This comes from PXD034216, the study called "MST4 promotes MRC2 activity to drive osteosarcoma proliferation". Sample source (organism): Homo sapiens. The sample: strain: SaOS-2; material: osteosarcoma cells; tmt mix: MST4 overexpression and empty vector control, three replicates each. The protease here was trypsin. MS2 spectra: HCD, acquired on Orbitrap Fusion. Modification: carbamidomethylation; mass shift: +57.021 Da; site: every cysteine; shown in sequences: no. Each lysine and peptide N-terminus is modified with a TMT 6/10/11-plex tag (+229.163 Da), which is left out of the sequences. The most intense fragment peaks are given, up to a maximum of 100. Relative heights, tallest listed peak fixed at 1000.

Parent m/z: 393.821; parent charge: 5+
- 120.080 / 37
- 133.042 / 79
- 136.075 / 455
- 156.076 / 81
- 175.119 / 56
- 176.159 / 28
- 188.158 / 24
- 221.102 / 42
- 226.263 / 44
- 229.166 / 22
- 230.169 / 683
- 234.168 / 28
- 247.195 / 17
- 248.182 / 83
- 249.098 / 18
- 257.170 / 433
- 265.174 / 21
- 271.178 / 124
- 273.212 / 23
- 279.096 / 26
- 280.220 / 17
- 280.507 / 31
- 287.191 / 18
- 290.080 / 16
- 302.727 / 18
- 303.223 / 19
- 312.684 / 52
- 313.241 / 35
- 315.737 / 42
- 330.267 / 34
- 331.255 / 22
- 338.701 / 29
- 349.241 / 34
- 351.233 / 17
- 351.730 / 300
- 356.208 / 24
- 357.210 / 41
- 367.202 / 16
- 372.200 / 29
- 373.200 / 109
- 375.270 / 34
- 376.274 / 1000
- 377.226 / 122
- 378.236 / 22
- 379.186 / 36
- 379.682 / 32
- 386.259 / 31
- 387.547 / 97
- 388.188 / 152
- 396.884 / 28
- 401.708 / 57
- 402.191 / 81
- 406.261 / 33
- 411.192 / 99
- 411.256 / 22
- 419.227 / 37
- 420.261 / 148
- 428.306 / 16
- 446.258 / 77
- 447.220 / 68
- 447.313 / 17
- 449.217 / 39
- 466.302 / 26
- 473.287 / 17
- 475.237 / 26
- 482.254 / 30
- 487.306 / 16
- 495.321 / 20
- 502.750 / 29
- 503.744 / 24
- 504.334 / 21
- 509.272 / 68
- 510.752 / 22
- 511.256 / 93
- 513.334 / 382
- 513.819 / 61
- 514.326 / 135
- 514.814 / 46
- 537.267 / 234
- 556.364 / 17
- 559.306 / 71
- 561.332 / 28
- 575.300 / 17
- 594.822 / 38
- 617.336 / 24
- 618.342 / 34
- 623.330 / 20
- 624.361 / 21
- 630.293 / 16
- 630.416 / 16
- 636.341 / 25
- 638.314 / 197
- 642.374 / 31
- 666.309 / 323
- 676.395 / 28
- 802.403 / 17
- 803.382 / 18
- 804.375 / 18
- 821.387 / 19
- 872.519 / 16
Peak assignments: 376.27 is y1 +K, 513.33 is y2 +H, 257.17 is y2++, 676.40 is y3 +Y, 338.70 is y3++, 482.25 is y6++ +DAT, 351.73 is b2++ +KD, 420.26 is b3++ +H, 280.51 is b3+++, 559.31 is b5++ +YD, 373.20 is b5+++, 594.82 is b6++ +A, 396.88 is b6+++, 495.32 is y2-H2O, 411.26 is b3-H2O++, 636.34 is b7-H2O++, 279.10 is int(YD), 136.08 is imm(Y), 230.17 is intact tag
Sequences that fit:
- KDHYDATYHK, 0.99
Modifications: only the fixed ones; Molecular formula: C81[13C]12H140N19[15N]3O24; Share of listed intensity explained: 50%; Backbone bonds with an ion: 8 of 9; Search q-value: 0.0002; Neutral mass: 1964.069 Da; Order not fixed by the main ion series: K1-D2